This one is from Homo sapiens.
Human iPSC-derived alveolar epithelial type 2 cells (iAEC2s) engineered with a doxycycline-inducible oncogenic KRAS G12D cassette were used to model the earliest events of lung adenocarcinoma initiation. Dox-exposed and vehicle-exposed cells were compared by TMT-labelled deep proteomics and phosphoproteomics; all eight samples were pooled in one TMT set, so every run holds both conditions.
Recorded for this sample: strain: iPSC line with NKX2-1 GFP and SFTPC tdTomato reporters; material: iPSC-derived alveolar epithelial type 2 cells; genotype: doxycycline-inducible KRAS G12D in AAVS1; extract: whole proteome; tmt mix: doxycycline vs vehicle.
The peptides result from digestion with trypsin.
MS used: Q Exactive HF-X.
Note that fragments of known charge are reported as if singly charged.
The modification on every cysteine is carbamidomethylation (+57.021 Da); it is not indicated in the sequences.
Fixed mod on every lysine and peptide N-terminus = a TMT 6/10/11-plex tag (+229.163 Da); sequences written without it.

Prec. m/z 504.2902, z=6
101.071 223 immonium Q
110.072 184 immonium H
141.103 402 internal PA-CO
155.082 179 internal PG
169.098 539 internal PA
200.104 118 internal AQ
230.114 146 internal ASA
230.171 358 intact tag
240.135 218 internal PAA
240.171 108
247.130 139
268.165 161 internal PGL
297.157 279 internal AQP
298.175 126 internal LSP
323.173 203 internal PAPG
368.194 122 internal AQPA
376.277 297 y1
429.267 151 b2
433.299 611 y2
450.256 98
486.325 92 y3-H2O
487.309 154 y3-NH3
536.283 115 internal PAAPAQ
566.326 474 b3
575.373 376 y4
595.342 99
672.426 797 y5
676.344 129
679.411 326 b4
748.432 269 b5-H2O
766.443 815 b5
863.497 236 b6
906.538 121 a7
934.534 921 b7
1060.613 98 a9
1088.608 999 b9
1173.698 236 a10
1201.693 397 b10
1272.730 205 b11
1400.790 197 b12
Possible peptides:
- AQHLSPAPGLAQPAAPAQASAAIPAAGK 99%
Molecular formula: C129[13C]8H224N36[15N]2O38
Theoretical neutral mass: 3019.6973 Da
Precursor error: +0.1 ppm
Matched intensity: 95%
Cleavages seen: 14 of 27
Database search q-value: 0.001
Protein: Specifically androgen-regulated gene protein (SARG, Q9BW04)
Protein positions: 381-408
Species: Homo sapiens
Neutral mass: 3019.698 Da
Stretches of unproven order: A1-Q2, P8-G9, P13-I23